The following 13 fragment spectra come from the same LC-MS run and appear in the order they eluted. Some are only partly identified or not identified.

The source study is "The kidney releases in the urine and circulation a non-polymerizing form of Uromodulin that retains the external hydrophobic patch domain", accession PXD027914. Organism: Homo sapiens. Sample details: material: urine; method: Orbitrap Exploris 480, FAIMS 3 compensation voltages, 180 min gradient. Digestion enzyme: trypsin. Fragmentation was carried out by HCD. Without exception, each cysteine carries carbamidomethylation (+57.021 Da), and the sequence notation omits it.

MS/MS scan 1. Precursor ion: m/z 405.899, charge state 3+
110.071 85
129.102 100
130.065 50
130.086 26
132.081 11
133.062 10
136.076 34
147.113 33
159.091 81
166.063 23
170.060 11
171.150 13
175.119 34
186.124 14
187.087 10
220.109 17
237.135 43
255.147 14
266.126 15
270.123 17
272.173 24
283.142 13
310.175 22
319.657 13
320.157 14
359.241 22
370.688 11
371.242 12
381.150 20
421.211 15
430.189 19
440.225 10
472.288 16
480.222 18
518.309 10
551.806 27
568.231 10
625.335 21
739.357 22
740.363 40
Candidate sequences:
1. LTRFPETVPR - 99%
Modified residues: none | Formula: C55H90N16O15 | Explained intensity: 15% | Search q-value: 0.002 | Protein: Ephrin type-B receptor 4 (EPHB4, P54760) | Position in protein: 204-213 | Cleavage: one end was not made by the enzyme
Assigned peaks:
175.119  y(1)+
272.173  y(2)+
472.288  y(4)+
551.806  y(9)++
371.242  b(3)+
186.124  b(3)++
518.309  b(4)+
255.147  y(2)-NH3+

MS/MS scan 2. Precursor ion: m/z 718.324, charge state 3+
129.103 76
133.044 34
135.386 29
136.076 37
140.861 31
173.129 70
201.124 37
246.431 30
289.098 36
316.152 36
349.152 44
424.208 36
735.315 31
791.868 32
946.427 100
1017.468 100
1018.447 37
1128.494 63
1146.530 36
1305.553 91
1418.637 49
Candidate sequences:
1. LSDAGQYLCQAGDDSNS(-h2o)NKK - 10%
2. LSDAGQYLCQAGDDS(-h2o)NSNKK - 10%
3. LSDAGQYLCQAGD(-h2o)DSNSNKK - 10%
4. LSDAGQYLCQAGDD(-h2o)SNSNKK - 10%
Assigned peaks (first sequence):
946.427  y(9)+
1017.468  y(10)+
1305.553  y(12)+
1418.637  y(13)+
201.124  b(2)+
316.152  b(3)+
129.103  y(1)-H2O+
1128.494  y(11)-NH3+
173.129  a(2)+
289.098  int CQ
349.152  int GQY
133.044  C(cam) immonium
136.076  Y immonium

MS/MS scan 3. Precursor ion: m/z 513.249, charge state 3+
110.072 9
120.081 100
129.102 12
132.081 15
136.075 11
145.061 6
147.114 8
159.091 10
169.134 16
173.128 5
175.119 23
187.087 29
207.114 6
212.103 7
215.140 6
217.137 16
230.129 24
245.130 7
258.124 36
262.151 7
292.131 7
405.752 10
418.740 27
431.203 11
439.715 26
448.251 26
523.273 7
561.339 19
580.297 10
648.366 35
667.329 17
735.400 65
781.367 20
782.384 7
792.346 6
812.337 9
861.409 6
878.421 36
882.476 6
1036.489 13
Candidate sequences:
1. AWLMSAPNSGPHNR - 99%
Modified residues: none | Formula: C66H100N22O19S | Explained intensity: 34% | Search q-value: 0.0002 | Protein: N-acetylmuramoyl-L-alanine amidase (PGLYRP2, Q96PD5) | Position in protein: 52-65 | Cleavage: one end was not made by the enzyme
Assigned peaks:
175.119  y(1)+
523.273  y(4)+
580.297  y(5)+
667.329  y(6)+
781.367  y(7)+
878.421  y(8)+
439.715  y(8)++
1036.489  y(10)+
258.124  b(2)+
431.203  y(8)-NH3++
230.129  a(2)+
110.072  H immonium
159.091  W immonium

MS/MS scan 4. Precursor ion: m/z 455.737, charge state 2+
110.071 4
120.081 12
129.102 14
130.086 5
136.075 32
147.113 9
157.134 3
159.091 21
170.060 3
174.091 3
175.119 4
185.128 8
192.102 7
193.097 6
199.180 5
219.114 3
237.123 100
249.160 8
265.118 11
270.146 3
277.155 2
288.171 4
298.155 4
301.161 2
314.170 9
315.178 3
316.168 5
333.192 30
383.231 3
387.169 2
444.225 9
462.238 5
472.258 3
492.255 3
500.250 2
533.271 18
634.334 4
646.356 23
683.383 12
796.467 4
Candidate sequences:
1. TYIAEWK - 99%
Modified residues: none | Formula: C44H63N9O12 | Explained intensity: 78% | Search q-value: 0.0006 | Protein: Mannosyl-oligosaccharide 1,2-alpha-mannosidase IA (MAN1A1, P33908) | Position in protein: 457-463 | Cleavage: one end was not made by the enzyme
Assigned peaks:
147.113  y(1)+
333.192  y(2)+
462.238  y(3)+
533.271  y(4)+
646.356  y(5)+
265.118  b(2)+
129.102  y(1)-H2O+
130.086  y(1)-NH3+
316.168  y(2)-NH3+
444.225  y(3)-H2O+
237.123  a(2)+
157.134  int IA-CO
185.128  int IA
249.160  int YI-CO
277.155  int YI
314.170  int IAE
387.169  int AEW
500.250  int IAEW
136.075  Y immonium
159.091  W immonium

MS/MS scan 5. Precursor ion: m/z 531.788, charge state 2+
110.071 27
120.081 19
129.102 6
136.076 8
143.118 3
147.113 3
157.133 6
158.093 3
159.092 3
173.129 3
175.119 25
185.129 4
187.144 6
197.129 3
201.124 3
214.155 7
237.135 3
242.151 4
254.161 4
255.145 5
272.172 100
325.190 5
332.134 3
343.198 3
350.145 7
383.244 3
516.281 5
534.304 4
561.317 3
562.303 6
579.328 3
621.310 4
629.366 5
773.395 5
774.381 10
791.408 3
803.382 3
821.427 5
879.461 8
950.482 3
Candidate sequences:
1. QLTVHPDPR - 99%
Modified residues: none | Formula: C46H75N15O14 | Explained intensity: 71% | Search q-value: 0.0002 | Protein: Collagen alpha-1(XV) chain (COL15A1, P39059) | Position in protein: 221-229 | Cleavage: one end was not made by the enzyme
Assigned peaks:
175.119  y(1)+
272.172  y(2)+
621.310  y(5)+
821.427  y(7)+
242.151  b(2)+
343.198  b(3)+
579.328  b(5)+
791.408  b(7)+
158.093  y(1)-NH3+
254.161  y(2)-H2O+
255.145  y(2)-NH3+
325.190  b(3)-H2O+
561.317  b(5)-H2O+
562.303  b(5)-NH3+
773.395  b(7)-H2O+
774.381  b(7)-NH3+
214.155  a(2)+
173.129  int TV-CO
201.124  int TV
237.135  int VH
350.145  int HPD
110.071  H immonium

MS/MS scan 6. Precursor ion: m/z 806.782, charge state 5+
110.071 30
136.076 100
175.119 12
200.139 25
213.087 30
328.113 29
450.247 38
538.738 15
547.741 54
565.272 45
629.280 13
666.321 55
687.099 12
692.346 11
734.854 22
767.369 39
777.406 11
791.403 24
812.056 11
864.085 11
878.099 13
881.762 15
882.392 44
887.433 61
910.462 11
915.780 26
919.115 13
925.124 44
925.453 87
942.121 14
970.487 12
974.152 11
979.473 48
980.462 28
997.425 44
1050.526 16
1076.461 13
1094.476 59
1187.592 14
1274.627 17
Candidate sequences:
1. NLASRPYTFHSHGITYYKEHEGAIYPDN(deam)TTDFQR - 90%
Modified residues: deamidation on N28 | Formula: C181H257N49O57 | Explained intensity: 83% | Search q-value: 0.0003 | Protein: Ceruloplasmin (CP, P00450) | Position in protein: 111-144
Assigned peaks:
175.119  y(1)+
450.247  y(3)+
565.272  y(4)+
666.321  y(5)+
767.369  y(6)+
882.392  y(7)+
997.425  y(8)+
1094.476  y(9)+
547.741  y(9)++
629.280  y(10)++
1050.526  b(9)+
1187.592  b(10)+
1274.627  b(11)+
734.854  b(13)++
791.403  b(14)++
887.433  b(23)+++
925.124  b(24)+++
979.473  b(25)+++
1076.461  y(9)-H2O+
538.738  y(9)-H2O++
200.139  a(2)+
213.087  int PD
328.113  int PDN(deam)
110.071  H immonium
136.076  Y immonium
925.453  b(24)+++ isotope

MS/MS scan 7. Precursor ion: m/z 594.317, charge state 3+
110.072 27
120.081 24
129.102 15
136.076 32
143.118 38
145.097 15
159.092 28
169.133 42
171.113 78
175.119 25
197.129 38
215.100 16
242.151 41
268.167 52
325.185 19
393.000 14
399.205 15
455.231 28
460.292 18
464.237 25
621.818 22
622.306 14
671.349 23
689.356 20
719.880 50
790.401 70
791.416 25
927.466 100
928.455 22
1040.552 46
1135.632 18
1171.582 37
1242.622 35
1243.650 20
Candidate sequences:
1. LGATPVAMLHTNN(deam)ATLR - 80%
2. LGATPVAMLHTN(deam)NATLR - 20%
Protein: BPI fold-containing family B member 2 (BPIFB2, Q8N4F0) | Position in protein: 320-336
Assigned peaks (first sequence):
175.119  y(1)+
460.292  y(4)+
689.356  y(6)+
790.401  y(7)+
927.466  y(8)+
464.237  y(8)++
1040.552  y(9)+
1171.582  y(10)+
1242.622  y(11)+
621.818  y(11)++
671.349  y(12)++
719.880  y(13)++
171.113  b(2)+
242.151  b(3)+
455.231  y(8)-H2O++
325.185  b(4)-H2O+
143.118  a(2)+
169.133  int PV-CO
197.129  int PV
268.167  int PVA
399.205  int PVAM
110.072  H immonium

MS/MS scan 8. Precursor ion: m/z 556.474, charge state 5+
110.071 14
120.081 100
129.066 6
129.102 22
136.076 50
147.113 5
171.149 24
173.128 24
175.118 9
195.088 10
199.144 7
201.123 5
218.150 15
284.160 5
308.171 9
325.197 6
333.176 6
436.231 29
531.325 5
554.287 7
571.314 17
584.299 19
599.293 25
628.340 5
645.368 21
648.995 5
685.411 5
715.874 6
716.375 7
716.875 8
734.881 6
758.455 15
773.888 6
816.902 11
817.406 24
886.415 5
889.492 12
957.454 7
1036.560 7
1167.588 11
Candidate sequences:
1. HGIQYFNN(deam)NTQHSSLFMLNEVKR - 30%
2. HGIQYFNNN(deam)TQHSSLFMLNEVKR - 25%
3. HGIQYFN(deam)NNTQHSSLFMLNEVKR - 25%
4. HGIQYFNNNTQ(deam)HSSLFMLNEVKR - 5%
Protein: Kininogen-1 (KNG1, P01042) | Position in protein: 162-184
Assigned peaks (first sequence):
175.118  y(1)+
531.325  y(4)+
645.368  y(5)+
758.455  y(6)+
889.492  y(7)+
1036.560  y(8)+
195.088  b(2)+
308.171  b(3)+
436.231  b(4)+
599.293  b(5)+
628.340  y(5)-NH3+
173.128  int SL-CO
201.123  int SL
110.071  H immonium
120.081  F immonium
136.076  Y immonium

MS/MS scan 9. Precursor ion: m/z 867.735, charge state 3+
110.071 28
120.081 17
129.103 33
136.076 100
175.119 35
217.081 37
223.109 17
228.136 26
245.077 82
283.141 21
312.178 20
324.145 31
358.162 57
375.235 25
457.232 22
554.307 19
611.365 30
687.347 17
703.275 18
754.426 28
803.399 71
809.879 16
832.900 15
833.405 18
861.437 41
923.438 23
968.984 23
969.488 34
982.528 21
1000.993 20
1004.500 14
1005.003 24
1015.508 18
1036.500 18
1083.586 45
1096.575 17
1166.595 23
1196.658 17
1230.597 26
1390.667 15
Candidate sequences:
1. WHCQCKQDFN(deam)ITDISLLEHR - 55%
2. WHCQCKQ(deam)DFNITDISLLEHR - 15%
3. WHCQ(deam)CKQDFNITDISLLEHR - 15%
Protein: Uromodulin (UMOD, P07911) | Position in protein: 313-332
Assigned peaks (first sequence):
175.119  y(1)+
312.178  y(2)+
554.307  y(4)+
754.426  y(6)+
982.528  y(8)+
1083.586  y(9)+
1196.658  y(10)+
324.145  b(2)+
703.275  b(10)++
110.071  H immonium
120.081  F immonium

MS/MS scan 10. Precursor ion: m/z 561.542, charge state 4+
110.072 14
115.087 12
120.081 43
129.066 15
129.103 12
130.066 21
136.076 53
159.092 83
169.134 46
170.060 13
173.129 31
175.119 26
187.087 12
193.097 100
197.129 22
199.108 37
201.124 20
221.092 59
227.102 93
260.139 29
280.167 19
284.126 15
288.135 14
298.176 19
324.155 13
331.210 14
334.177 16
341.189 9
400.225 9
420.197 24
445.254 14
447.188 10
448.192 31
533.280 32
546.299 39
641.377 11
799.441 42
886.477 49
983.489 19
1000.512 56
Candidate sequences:
1. GYLPEPVTVTWNSGT(-h2o)LTNGVR - 35%
Assigned peaks:
175.119  y(1)+
331.210  y(3)+
445.254  y(4)+
546.299  y(5)+
799.441  y(8)+
400.225  y(8)++
886.477  y(9)+
1000.512  y(10)+
221.092  b(2)+
334.177  b(3)+
641.377  y(6)-H2O+
983.489  y(10)-NH3+
193.097  a(2)+
169.134  int PV-CO
173.129  int VT-CO
197.129  int PV
199.108  int PE-CO
201.124  int VT
227.102  int PE
260.139  int TW-CO
280.167  int PVT-H2O
288.135  int TW
298.176  int PVT
324.155  int PEP
136.076  Y immonium
159.092  W immonium

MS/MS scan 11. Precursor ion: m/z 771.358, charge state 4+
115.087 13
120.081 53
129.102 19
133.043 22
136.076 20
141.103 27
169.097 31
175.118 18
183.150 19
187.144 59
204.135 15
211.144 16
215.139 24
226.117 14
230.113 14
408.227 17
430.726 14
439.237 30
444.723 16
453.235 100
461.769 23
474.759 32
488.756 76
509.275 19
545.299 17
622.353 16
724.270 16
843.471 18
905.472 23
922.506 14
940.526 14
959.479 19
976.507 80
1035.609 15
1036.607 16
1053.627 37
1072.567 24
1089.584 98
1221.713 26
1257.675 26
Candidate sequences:
1. TIQTICLPSM(ox)YNDPQFGTSCEITGFGK picked at isotope +1 - 50%
Assigned peaks:
204.135  y(2)+
408.227  y(4)+
509.275  y(5)+
622.353  y(6)+
215.139  b(2)+
129.102  y(1)-H2O+
187.144  a(2)+
120.081  F immonium
133.043  C(cam) immonium
136.076  Y immonium

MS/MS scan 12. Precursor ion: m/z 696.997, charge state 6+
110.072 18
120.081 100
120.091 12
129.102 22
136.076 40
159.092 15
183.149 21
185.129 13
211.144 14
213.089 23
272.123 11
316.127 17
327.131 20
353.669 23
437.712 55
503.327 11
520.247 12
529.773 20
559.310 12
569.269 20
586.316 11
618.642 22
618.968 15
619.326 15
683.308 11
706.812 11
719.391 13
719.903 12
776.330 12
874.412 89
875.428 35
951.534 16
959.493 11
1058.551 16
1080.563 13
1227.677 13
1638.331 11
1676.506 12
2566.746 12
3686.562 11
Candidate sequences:
1. FEDGVLDPDYPRNISDGFDGIPDN(deam)VDAALALPAHSYSGR - 30%
2. FEDGVLDPDYPRN(deam)ISDGFDGIPDNVDAALALPAHSYSGR - 30%
Assigned peaks (first sequence):
569.269  y(5)+
353.669  y(6)++
874.412  y(8)+
437.712  y(8)++
1058.551  y(10)+
529.773  y(10)++
586.316  y(11)++
618.968  y(18)+++
183.149  int IP-CO
185.129  int AL
211.144  int IP
213.089  int DP
272.123  int DGV
110.072  H immonium
120.081  F immonium
136.076  Y immonium

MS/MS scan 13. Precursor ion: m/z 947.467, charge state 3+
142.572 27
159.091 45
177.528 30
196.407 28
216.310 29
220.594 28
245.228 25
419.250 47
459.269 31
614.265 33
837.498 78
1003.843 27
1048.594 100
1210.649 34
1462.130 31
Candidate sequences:
1. ALWN(deam)SSVPVCEQIFCPNPPAILNGR - 45%
2. ALWNSSVPVCEQ(deam)IFCPNPPAILNGR - 15%
Assigned peaks (first sequence):
459.269  y(4)+
837.498  y(8)+
419.250  y(8)++
1048.594  y(10)+
614.265  int PVCEQ
159.091  W immonium